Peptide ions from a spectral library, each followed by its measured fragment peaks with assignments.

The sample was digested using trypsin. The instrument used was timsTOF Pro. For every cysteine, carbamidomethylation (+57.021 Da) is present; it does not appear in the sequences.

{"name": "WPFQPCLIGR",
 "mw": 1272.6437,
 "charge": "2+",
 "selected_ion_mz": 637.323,
 "mz": [715.3848, 843.4434, 358.1924, 991.5096, 990.5055, 670.3197, 1088.5771, 458.3026, 628.8063, 537.6365, 1089.5609, 415.1789, 497.1797, 866.4010, 280.1626, 538.7578, 438.2348, 414.1793, 652.2762, 555.7888, 544.2925, 367.1697, 484.2515, 431.2106, 468.2343, 623.2891, 1064.4700, 517.7582, 620.3257, 1160.5204, 245.1272, 440.1504, 490.2257, 839.4099, 1092.5590, 232.1373, 459.1798, 624.3843, 662.3408, 387.1808, 584.2974, 217.1323, 488.2780, 1001.4988, 1045.4865, 373.1789, 501.6213, 326.0330, 930.9520, 656.2626, 331.2032, 485.2479, 728.3364, 395.0009, 810.3783, 412.2382, 559.2653, 656.2503, 662.3613, 891.3363, 437.2069, 524.5717, 431.1995, 456.6470],
 "intensity": [100, 38, 21, 19, 15, 13, 12, 12, 12, 11, 11, 10, 10, 10, 10, 10, 9, 9, 9, 9, 9, 9, 8, 8, 8, 8, 8, 8, 8, 8, 8, 8, 7, 7, 7, 7, 7, 7, 7, 7, 7, 7, 7, 7, 7, 7, 7, 7, 7, 7, 7, 7, 7, 6, 6, 6, 6, 6, 6, 6, 6, 6, 6, 6],
 "label": ["y6", "y7", "y6^2", "", "y8", "", "", "y4", "precursor-17^2", "", "", "", "", "", "", "", "", "", "", "", "y9^2", "", "int. PCLI", "b3", "", "", "", "", "", "", "", "", "", "", "", "y2", "", "", "", "", "", "", "", "", "", "", "", "", "", "", "", "", "", "", "", "", "b4", "", "", "", "", "", "", ""]}
P(correct): 99%